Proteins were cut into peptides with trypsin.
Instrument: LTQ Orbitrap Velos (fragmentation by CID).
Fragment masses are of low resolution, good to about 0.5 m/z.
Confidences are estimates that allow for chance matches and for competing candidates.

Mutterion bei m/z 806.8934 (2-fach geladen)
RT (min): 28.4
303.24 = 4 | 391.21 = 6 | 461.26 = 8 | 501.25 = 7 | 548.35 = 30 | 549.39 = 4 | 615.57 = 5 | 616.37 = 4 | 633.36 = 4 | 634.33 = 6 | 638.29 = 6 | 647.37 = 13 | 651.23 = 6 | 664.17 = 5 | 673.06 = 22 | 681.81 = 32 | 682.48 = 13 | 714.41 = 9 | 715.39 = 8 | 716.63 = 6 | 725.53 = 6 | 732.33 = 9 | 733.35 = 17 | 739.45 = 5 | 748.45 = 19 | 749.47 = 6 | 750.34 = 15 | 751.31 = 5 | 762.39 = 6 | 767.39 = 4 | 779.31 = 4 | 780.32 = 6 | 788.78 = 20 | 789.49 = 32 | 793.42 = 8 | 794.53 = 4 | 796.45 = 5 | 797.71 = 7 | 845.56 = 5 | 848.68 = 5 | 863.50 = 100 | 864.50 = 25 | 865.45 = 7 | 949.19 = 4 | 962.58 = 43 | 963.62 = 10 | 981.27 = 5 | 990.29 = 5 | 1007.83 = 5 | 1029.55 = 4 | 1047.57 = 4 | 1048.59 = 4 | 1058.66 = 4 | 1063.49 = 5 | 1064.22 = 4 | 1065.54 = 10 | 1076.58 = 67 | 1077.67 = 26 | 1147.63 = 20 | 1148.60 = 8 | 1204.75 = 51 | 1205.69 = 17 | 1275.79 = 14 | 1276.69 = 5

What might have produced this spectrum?
- YSSAGANVDTVSSAGVK [0.99]

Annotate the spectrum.
* 303.24 = y3+
* 391.21 = b4-H2O+
* 461.26 = y5+
* 548.35 = y6+
* 549.39 = y6+ isotope
* 633.36 = b7-H2O+
* 634.33 = b7-NH3+
* 647.37 = y7+
* 651.23 = b7+
* 673.06 = y15-H2O++
* 681.81 = y15++
* 725.53 = y16++
* 732.33 = b8-H2O+
* 733.35 = b8-NH3+
* 748.45 = y8+
* 749.47 = y8+ isotope
* 750.34 = b8+
* 751.31 = b8+ isotope
* 845.56 = y9-H2O+
* 863.50 = y9+
* 864.50 = y9+ isotope
* 865.45 = b9+
* 962.58 = y10+
* 963.62 = y10+ isotope
* 1047.57 = b11-H2O+
* 1048.59 = b11-NH3+
* 1058.66 = y11-H2O+
* 1065.54 = b11+
* 1076.58 = y11+
* 1077.67 = y11+ isotope
* 1147.63 = y12+
* 1148.60 = y12+ isotope
* 1204.75 = y13+
* 1205.69 = y13+ isotope
* 1275.79 = y14+
* 1276.69 = y14+ isotope